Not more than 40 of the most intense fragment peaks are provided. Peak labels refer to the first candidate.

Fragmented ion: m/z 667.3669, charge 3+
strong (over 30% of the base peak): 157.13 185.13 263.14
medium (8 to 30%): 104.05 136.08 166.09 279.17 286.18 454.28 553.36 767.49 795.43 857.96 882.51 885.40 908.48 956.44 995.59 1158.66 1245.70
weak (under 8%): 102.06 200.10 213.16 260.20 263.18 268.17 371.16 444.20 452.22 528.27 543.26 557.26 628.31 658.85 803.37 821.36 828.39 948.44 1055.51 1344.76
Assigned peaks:
260.20 → y2 +LK
454.28 → y4 +GH
553.36 → y5 +V
767.49 → y7 +TI
882.51 → y8 +D
995.59 → y9 +L
1158.66 → y10 +Y
1245.70 → y11 +S
1344.76 → y12 +V
857.96 → y16++
908.48 → y17++ +T
185.13 → b2 +AI
286.18 → b3 +T
268.17 → b3-H2O
157.13 → a2
213.16 → internal IV
371.16 → internal TPDG
557.26 → internal PDGTVS
136.08 → imm Y
First choice: AITPDGTVSYLDTIVGHLK
Certainty: confident, 99%
Formula: C90H146N22O29
Theoretical neutral mass: 1999.0626 Da
Precursor error: +8.1 ppm
Explained intensity: 54%
Backbone bonds with an ion: 11 of 18
From protein: Uncharacterized protein (SAMN02745219_02629, A0A1M6JJZ0)
Order not fixed by the main ion series: A1-I2, P4-T7, T13-I14, G16-H17, L18-K19

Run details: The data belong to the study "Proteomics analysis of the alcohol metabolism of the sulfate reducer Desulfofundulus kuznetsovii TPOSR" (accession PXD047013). The sample comes from Desulfofundulus sp. TPOSR. Sample conditions: strain: TPOSR (DSM 110707); genome: GCF_011393055.1; material: cells; treatment: methanol (20 mM) as electron donor; time: mid-exponential phase. The peptides result from digestion with trypsin. The mass spectrometer used was Orbitrap Exploris 480, with HCD as the fragmentation method.